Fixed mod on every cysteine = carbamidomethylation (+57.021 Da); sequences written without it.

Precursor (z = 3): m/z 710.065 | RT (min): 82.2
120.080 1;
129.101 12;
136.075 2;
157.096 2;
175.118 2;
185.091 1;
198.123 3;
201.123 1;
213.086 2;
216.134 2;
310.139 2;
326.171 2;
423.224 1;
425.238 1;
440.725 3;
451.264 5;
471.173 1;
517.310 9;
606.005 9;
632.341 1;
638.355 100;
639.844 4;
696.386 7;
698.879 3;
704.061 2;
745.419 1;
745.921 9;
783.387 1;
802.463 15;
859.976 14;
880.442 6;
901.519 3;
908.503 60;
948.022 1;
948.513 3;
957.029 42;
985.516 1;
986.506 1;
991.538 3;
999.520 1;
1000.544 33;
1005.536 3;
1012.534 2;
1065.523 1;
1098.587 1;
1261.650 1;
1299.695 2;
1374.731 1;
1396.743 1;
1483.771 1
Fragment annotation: immonium Y at 136.075, b3 2+ at 157.096, y1 at 175.118, internal SP at 185.091, b2-H2O at 198.123, internal PD at 213.086, b2 at 216.134, internal PPD at 310.139, internal PDI at 326.171, internal PPDI at 423.224, internal PDIV at 425.238, y7 2+ at 451.264, y4 at 517.310, y15 3+ at 606.005, y5 at 632.341, b6 at 638.355, y10 2+ at 639.844, y11 2+ at 696.386, prec-H2O 3+ at 704.061, y6 at 745.419, y12 2+ at 745.921, y13 2+ at 802.463, y14 2+ at 859.976, y7 at 901.519, y15 2+ at 908.503, y16-H2O 2+ at 948.022, y16-NH3 2+ at 948.513, y16 2+ at 957.029, y17-H2O 2+ at 991.538, y8-NH3 at 999.520, y17 2+ at 1000.544, y9-NH3 at 1098.587, y10-NH3 at 1261.650, y11-NH3 at 1374.731
First choice: KSPPDIVLYVDRLDLQTR, probability 0.99
Matched intensity: 90%
Backbone bonds with an ion: 13 of 17
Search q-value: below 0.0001

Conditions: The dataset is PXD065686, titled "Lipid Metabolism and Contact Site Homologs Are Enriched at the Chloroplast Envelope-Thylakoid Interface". The sample was sourced from Lathyrus oleraceus. Sample details: material: chloroplast membrane fraction; extract: sucrose gradient membrane fraction, in-gel tryptic digest. Cleavage enzyme: trypsin. Spectra were acquired on Orbitrap Eclipse.